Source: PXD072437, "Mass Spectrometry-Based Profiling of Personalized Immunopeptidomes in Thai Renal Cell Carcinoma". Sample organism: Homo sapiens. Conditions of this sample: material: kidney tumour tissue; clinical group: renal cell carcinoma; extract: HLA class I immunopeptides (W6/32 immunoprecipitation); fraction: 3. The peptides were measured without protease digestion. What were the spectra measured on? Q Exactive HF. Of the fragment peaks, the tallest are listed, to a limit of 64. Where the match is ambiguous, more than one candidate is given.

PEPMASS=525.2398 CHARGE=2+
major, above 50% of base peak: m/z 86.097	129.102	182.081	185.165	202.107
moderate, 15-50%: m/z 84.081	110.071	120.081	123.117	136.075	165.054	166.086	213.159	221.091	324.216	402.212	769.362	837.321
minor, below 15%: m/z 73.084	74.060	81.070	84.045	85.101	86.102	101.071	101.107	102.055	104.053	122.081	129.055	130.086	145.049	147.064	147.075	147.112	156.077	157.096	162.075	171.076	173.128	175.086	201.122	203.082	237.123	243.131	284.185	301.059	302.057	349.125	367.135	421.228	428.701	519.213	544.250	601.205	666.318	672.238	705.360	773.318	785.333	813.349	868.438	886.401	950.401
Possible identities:
1. VLNDHSM[Oxidation]AF, 99%
Elemental formula: C45H68N12O15S
Theoretical neutral mass: 1048.4648 Da
Precursor mass error: +0.3 ppm
Matched intensity: 34%
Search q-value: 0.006
Species: Homo sapiens
Annotation: 86.097 -> immonium L/I, 185.165 -> a2, 120.081 -> immonium F, 166.086 -> y1, 110.071 -> immonium H, 213.159 -> b2, 837.321 -> y7, 950.401 -> y8, 237.123 -> y2, 773.318 -> y7-CH4SO, 367.135 -> int. NDH, 813.349 -> b7, 104.053 -> immonium M, 544.250 -> y5-CH4SO, 666.318 -> b6, 886.401 -> y8-CH4SO